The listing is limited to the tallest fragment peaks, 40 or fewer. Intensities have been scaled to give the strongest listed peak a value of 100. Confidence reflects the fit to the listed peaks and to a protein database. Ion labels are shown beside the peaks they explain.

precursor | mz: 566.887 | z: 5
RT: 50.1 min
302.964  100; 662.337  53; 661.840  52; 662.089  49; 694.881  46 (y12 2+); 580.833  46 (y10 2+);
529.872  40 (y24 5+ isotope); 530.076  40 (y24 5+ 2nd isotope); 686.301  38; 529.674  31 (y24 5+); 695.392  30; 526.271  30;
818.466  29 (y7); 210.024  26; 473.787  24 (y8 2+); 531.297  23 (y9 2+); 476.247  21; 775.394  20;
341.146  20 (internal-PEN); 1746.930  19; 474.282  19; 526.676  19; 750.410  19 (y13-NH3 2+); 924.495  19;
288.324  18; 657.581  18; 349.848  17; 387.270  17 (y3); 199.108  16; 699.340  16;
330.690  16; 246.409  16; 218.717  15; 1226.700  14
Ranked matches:
- ADPENIKSEGDGTQDIVDKSSEKLVR, 60%

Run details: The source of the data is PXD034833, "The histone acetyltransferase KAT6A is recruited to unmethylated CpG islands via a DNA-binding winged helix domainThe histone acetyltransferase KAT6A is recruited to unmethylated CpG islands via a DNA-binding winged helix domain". The sample was taken from Homo sapiens. Recorded for this sample: strain: HEK293; material: cells; extract: FLAG immunoprecipitation. Proteolysis was carried out with trypsin. Instrument used: Q Exactive HF. Fragmentation used: HCD.